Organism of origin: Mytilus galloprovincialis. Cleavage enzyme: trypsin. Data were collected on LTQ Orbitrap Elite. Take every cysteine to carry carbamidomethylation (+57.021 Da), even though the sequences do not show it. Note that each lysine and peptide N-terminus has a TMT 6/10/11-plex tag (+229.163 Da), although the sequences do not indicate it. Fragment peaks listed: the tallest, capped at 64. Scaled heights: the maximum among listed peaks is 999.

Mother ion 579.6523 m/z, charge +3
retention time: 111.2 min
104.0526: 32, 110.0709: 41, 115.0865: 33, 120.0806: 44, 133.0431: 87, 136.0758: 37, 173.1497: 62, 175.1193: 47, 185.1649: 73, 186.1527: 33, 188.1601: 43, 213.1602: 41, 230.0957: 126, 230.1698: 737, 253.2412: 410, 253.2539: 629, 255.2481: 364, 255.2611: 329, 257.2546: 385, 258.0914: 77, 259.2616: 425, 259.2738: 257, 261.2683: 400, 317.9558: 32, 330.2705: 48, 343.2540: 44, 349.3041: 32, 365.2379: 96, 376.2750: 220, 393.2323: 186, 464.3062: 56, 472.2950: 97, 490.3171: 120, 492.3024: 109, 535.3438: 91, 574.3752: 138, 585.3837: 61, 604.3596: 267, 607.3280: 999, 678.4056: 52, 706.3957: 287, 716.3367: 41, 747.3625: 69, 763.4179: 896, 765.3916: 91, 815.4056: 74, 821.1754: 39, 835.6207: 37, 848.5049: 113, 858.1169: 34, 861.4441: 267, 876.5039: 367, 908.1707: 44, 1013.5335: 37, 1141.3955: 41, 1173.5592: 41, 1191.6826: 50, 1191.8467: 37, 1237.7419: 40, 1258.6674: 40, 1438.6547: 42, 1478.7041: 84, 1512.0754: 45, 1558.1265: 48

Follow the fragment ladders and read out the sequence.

Taking the precursor at m/z 579.6523 with its charge of 3+, we get a neutral mass of 1735.935 Da.

y ions: C-terminus first, starting mass water plus a proton (19.018):
y1 376.2750: +357.2572 = K(+229.16)
y2 490.3171: +114.0421 = N
y3 604.3596: +114.0425 = N
y5 861.4441: +257.0845 = a gap, perhaps C(+57.02) + P, or E + Q
Last y -> MH+ (whole peptide): 875.50 = an unassigned stretch

Reading from the N-terminal end, the b series starts at a proton (1.007):
b1 393.2323: +392.2250 = Y with the terminal +229.16
b2 492.3024: +99.0701 = V
b3 607.3280: +115.0256 = D
b4 706.3957: +99.0677 = V
b5 763.4179: +57.0222 = G
b6 876.5039: +113.0860 = L/I

The steps fix YVDVGL<gap 257.0845>NNK, where a mass stands for residues that they leave open. L stands for leucine or isoleucine, which have the same mass.

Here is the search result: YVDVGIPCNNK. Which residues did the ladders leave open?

257.0845 = PC(+57.02) (calculated 257.083)
The whole peptide comes to 1735.933 Da, against 1735.935 measured.

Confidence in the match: 0.99
Interpreted peaks: 607.3280 (b3) | 763.4179 (b5) | 230.1698 (intact tag) | 876.5039 (b6) | 706.3957 (b4) | 604.3596 (y3) | 861.4441 (y5) | 376.2750 (y1) | 393.2323 (b1) | 490.3171 (y2) | 848.5049 (a6) | 492.3024 (b2) | 365.2379 (a1) | 133.0431 (Imm-C(cam)) | 747.3625 (y4-NH3) | 464.3062 (a2) | 678.4056 (a4) | 136.0758 (Imm-Y)